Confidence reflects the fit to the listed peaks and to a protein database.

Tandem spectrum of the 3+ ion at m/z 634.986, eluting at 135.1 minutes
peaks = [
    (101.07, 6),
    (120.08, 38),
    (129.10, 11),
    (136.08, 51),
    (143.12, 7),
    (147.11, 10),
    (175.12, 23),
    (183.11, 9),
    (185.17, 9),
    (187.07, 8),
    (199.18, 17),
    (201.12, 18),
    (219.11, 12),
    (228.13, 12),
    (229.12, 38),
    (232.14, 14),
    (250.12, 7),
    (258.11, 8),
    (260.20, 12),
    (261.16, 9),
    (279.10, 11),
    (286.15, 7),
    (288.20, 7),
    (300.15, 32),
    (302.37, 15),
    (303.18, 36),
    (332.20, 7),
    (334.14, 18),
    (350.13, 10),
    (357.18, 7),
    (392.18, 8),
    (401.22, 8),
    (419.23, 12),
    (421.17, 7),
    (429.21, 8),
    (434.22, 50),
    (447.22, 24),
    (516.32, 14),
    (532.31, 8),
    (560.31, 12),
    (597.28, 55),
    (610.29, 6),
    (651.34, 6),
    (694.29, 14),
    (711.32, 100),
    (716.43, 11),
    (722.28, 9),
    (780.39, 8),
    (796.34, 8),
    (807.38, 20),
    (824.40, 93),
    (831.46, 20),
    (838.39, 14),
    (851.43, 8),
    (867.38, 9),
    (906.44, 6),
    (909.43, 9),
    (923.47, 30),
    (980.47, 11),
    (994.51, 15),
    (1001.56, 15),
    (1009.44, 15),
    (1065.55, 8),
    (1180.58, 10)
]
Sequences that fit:
* LDAFIYDAAVLNYMAGR	0.99
Mods: none; Chemical formula: C87H131N21O25S; Monoisotopic mass: 1901.9346 Da; Neutral mass: 1901.936 Da; Residues the ladder does not order: L1-D2
Marked peaks: 711.32 y6+; 824.40 y7+; 597.28 y5+; 136.08 Imm-Y; 434.22 y4+; 120.08 Imm-F; 229.12 b2+; 303.18 y3+; 300.15 b3+; 923.47 y8+; 447.22 b4+; 175.12 y1+; 807.38 y7-NH3+; 201.12 a2+; 334.14 DAF internal; 994.51 y9+; 838.39 b7+; 694.29 y6-NH3+; 232.14 y2+; 228.13 LN internal; 560.31 b5+; 419.23 a4+; 219.11 AF internal; 279.10 YD internal; 980.47 b9+; 350.13 YDA internal; 1180.58 y11+; 909.43 b8+; 261.16 FI internal; 258.11 DAA internal; 1065.55 y10+; 187.07 DA internal; 392.18 IYD internal; 532.31 a5+; 429.21 b4-H2O+; 286.15 y3-NH3+; 332.20 AFI internal; 357.18 DAAV internal; 421.17 YDAA internal; 906.44 y8-NH3+

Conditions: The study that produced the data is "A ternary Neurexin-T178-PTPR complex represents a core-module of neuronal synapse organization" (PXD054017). Species in the dataset: Mus musculus and Rattus norvegicus. Experimental condition: material: brain membrane fraction; treatment: none (input membranes); method: Q Exactive HF-X, HCD top25. The digesting enzyme was trypsin. Dissociation method: HCD.